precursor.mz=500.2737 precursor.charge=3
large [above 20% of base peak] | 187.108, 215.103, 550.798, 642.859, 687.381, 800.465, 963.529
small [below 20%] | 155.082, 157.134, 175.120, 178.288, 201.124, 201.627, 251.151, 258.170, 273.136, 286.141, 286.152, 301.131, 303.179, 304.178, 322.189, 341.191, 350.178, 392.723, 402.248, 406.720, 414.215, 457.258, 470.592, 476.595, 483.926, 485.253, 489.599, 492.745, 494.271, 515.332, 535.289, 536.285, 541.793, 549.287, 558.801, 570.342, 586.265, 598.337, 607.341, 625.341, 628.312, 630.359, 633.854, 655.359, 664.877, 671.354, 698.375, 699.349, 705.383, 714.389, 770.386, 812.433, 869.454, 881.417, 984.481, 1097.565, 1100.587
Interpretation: AE[Methyl]AIHYIGDLVQR, fairly confident
Monoisotopic mass: 1497.7940 Da | Mass error: +3.5 ppm | Explained intensity: 87% | Cleavages seen: 12 of 12 | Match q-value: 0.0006 | Source protein: DNA-directed RNA polymerase subunit alpha (rpoA, P0A7Z6) | Protein positions: 272-284 | Protein's organism: Escherichia coli | Precursor neutral mass: 1497.799 Da | Residues the ladder does not order: none
Peak labels:
175.120  y1
303.179  y2
402.248  y3
201.627  y3^2
515.332  y4
258.170  y4^2
630.359  y5
687.381  y6
800.465  y7
963.529  y8
1100.587  y9
550.798  y9^2
607.341  y10^2
642.859  y11^2
714.389  y12^2
476.595  y12^3
215.103  b2
286.141  b3
536.285  b5
699.349  b6
350.178  b6^2
812.433  b7
406.720  b7^2
869.454  b8
984.481  b9
492.745  b9^2
1097.565  b10
549.287  b10^2
286.152  y2-NH3
541.793  y9-H2O^2
598.337  y10-H2O^2
633.854  y11-H2O^2
705.383  y12-H2O^2
187.108  a2
671.354  a6
494.271  p-H2O^3
251.151  internal-IH
273.136  internal-HY-CO
301.131  internal-HY
322.189  internal-AIH
414.215  internal-IHY
485.253  internal-AIHY

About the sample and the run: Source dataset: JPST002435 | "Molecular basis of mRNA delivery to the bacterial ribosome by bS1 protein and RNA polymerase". Sample origin: Escherichia coli. The sample: fraction: peptide SEC fraction 10. For digestion, trypsin was used. MS instrument: Orbitrap Fusion Lumos | fragmentation: HCD.